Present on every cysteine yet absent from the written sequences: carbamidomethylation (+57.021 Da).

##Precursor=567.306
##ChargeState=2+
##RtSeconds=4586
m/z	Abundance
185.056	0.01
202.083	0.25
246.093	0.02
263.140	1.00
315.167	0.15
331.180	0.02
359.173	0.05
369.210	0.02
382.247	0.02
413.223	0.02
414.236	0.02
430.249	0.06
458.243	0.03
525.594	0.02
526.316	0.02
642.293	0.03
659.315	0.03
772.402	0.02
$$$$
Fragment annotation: 263.140 y2; 315.167 AATA internal
Sequence: KWLEAATAPF - low, 60%

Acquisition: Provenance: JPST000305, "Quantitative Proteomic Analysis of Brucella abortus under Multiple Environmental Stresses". Taxon: Brucella abortus. Sample details: strain: 104-M; material: cells. The sample was digested using trypsin. Instrument: Q Exactive.